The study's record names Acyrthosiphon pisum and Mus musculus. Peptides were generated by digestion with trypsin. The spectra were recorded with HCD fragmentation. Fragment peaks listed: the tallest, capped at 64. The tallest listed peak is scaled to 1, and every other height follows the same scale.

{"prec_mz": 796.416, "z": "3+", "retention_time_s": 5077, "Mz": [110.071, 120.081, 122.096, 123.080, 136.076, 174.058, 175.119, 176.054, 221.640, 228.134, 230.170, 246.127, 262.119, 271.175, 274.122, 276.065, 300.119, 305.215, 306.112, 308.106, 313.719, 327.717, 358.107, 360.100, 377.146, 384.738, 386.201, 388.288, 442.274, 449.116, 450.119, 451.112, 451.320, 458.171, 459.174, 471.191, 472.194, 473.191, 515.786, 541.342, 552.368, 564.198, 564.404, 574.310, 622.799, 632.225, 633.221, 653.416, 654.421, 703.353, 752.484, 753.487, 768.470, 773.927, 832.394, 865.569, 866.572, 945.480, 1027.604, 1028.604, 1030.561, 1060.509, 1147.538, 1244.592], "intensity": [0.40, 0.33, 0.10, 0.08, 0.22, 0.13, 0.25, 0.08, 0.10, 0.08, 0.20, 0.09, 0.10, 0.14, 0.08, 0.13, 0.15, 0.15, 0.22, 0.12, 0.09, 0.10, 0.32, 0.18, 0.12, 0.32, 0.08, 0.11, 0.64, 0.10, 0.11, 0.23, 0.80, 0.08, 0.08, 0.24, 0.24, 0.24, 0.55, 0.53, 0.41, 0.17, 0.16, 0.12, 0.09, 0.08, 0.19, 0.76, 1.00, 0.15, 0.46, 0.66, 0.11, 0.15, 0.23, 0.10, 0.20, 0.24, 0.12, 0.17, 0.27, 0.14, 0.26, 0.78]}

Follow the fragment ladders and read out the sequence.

In neutral form, the 3+ precursor at m/z 796.416 has a mass of 2386.226 Da.

y series, C-terminal end first, starting from the mass of water plus a proton (19.018):
y1 175.119: +156.101 = R
y 574.310: +399.191 = a gap, left open
y 703.353: +129.043 = E
y 832.394: +129.041 = E
y 945.480: +113.086 = L/I
y 1060.509: +115.029 = D
y 1147.538: +87.029 = S
y 1244.592: +97.054 = P
Whole peptide (MH+) minus the last y ion: 1142.64 = a gap, left open

Starting from a proton (1.007), the b series reads from the N-terminus:
b1 442.274: +441.267 = H with the terminal +304.21
b2 541.342: +99.068 = V
b3 654.421: +113.079 = L/I
b4 768.470: +114.049 = N
b6 1030.561: +262.091 = perhaps D + F, or M + M (order unknown)

The complement of y 1244.592 lies 113.09 from b 1030.561: L/I

These steps get as far as [TMTpro]-HVLN<gap 262.091>LPSDLEE<gap 399.191>R, leaving the gaps open. I and L are not distinguished.

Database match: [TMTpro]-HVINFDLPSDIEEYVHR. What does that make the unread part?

262.091: FD, 262.095 by calculation
399.191: YVH, 399.191 by calculation
Peptide mass: 2386.224 Da (calculated).

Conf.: confident
Assigned peaks: b3 at 654.421; y10 at 1244.592; b1 at 442.274; b6++ at 515.786; b2 at 541.342; imm H at 110.071; imm F at 120.081; b4++ at 384.738; b6 at 1030.561; y9 at 1147.538; y1 at 175.119; y7 at 945.480; y6 at 832.394; imm Y at 136.076; y5 at 703.353; int(PSD) at 300.119; whole tag at 305.215; b2++ at 271.175; y8 at 1060.509; y4 at 574.310; int(NFD) at 377.146; b4 at 768.470; int(NF) at 262.119; b1++ at 221.640; b3++ at 327.717; y10++ at 622.799; int(IN) at 228.134